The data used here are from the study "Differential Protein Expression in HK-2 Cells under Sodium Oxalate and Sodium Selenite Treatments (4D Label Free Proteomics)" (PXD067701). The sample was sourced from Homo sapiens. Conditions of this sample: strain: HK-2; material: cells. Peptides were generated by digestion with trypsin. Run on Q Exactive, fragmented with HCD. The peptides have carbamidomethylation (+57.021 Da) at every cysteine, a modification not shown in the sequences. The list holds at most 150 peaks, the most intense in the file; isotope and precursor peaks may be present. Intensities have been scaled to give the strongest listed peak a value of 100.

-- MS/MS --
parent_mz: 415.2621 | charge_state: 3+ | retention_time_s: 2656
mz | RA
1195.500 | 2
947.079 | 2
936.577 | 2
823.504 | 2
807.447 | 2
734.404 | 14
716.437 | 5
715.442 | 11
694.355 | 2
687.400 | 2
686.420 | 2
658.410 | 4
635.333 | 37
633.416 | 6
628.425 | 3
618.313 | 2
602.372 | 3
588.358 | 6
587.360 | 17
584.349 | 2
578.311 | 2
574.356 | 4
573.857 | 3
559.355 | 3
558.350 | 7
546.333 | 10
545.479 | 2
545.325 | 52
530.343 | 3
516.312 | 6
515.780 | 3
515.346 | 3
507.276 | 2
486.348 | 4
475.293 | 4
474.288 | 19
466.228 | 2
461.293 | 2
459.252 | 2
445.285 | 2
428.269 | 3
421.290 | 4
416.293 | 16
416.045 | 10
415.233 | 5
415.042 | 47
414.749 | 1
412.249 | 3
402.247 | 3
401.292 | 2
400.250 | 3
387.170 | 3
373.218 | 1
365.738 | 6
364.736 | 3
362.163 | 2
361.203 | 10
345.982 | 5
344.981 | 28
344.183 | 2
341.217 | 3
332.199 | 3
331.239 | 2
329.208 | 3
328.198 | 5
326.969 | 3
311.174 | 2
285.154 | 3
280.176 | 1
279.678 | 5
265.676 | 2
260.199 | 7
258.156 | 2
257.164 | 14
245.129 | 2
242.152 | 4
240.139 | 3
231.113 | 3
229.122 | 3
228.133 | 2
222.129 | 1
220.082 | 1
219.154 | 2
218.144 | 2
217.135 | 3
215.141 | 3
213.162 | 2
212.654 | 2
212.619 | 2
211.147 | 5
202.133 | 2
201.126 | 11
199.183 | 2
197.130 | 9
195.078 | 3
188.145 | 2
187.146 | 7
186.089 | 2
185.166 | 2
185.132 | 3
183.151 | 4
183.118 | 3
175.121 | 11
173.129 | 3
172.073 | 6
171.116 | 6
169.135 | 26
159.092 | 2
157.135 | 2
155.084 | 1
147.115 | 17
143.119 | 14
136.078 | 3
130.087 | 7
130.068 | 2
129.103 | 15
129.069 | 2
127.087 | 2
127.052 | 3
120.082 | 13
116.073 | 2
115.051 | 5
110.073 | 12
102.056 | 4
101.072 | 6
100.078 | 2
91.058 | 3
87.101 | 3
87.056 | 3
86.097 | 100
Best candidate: PPLLHVAALGQK
Probability: 0.98
Other candidates: none
Calculated monoisotopic mass: 1242.7448 Da; Precursor mass error: +15.8 ppm; Bonds covered: 9 of 11; Protein's organism: Homo sapiens; Precursor neutral mass: 1242.764 Da; Residues whose order the peaks leave open: P2-L3, G10-Q11
Assigned peaks: imm L/I (86.097), y6 (587.360), y1 (147.115), y1-H2O (129.103), y2-H2O (257.164), imm H (110.073), y1-NH3 (130.087), b5 (558.350), y6 M+1 (588.358), y5 (516.312), imm Q (101.072), b5²⁺ (279.678), y11²⁺ M+1 (574.356), b4 (421.290), int(VAA) (242.152), y3 (332.199), b6²⁺ (329.208), b5 M+1 (559.355), imm L/I M+1 (87.101), y8²⁺ (412.249), y11²⁺ (573.857), b8²⁺ (400.250), b7²⁺ (364.736), y7 (686.420), int(PLLH) (461.293), y4 (445.285), y9 (936.577), y8 (823.504)